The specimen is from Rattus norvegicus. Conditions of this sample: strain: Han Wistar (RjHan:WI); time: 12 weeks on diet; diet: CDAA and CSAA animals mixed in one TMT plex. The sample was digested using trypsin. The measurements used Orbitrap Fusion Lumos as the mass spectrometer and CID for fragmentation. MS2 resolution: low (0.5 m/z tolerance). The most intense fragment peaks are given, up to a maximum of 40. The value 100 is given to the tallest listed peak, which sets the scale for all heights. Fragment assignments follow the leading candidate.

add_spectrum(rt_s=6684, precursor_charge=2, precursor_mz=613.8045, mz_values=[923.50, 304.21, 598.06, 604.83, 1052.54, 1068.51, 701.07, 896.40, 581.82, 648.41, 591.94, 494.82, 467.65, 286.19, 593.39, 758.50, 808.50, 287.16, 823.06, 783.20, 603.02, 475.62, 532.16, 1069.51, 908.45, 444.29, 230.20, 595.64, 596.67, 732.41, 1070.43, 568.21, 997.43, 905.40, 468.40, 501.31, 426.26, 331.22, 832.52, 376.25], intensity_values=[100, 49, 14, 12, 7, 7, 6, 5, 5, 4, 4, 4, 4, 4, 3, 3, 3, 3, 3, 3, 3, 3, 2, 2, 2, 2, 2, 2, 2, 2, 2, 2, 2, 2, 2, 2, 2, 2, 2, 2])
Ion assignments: y2 +ER = 304.21 | y7 = 896.40 | b1 +(tmt)-T = 331.22 | b2 +L = 444.29 | b3 +G = 501.31 | b4 +F = 648.41 | b5 +C(cam) = 808.50 | b6 +D = 923.50 | b7 +E = 1052.54 | y2-H2O = 286.19 | b2-H2O = 426.26 | b6-H2O = 905.40 | parent-H2O 2+ = 604.83
Best match: (tmt)-TLGFC(cam)DER 0.99
Chemical formula: C49[13C]4H84N13[15N]O17S; Monoisotopic mass: 1225.5964 Da; Precursor mass error: -1.6 ppm; Explained intensity: 68%; Bonds covered: 7 of 7; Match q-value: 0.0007; Observed mass: 1225.594 Da; Specificity: one end was not made by the enzyme